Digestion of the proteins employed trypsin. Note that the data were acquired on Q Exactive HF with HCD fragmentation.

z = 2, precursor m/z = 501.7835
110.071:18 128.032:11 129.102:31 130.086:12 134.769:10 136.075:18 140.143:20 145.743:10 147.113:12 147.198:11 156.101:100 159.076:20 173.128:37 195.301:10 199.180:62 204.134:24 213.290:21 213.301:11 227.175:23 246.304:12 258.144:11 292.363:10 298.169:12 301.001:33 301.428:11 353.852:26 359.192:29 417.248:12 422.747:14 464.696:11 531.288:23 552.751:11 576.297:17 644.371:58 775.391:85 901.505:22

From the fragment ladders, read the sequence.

For the precursor at m/z 501.7835 in charge state 2+, the neutral mass is 1001.552 Da.

The y ladder begins at 19.018 (water plus a proton) and is read from the C-terminus:
y1 147.113: +128.095 = K
y2 204.134: +57.021 = G
y4 417.248: +213.114 = maybe G + R, or N + V; order not shown
y5 531.288: +114.040 = N
y6 644.371: +113.083 = L/I
y8 901.505: +257.134 = maybe A + W, or E + K, or R + T; order not shown
What remains between the final y ion and the whole peptide (MH+)? 101.05 = T

b ions read from the N-terminal end; the starting point is a proton (1.007):
b2 159.076: +158.069 = maybe A + S, or G + T; order not shown
b ion 359.192: +200.116 = maybe L/I + S, or T + V; order not shown

Given the precursor mass, the b ion at 159.076 and the y ion at 901.505 break bonds that are 57.01 apart: G

So far the sequence reads TG<200.116>LN<213.114>GK, with masses in place of the unread parts. Any L could be I.

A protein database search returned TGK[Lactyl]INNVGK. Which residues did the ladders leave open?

- K[Lactyl]: calculated 200.116, observed 200.116
- NV: calculated 213.111, observed 213.114
Its calculated mass is 1001.551 Da, and the precursor gives 1001.552.

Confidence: 90%
Assignments:
ion	m/z
y1-H2O+	129.102
y1-NH3+	130.086
y1+	147.113
b2+	159.076
y2+	204.134
b3+	359.192
y4+	417.248
y7++	422.747
y5+	531.288
y6+	644.371
y8+	901.505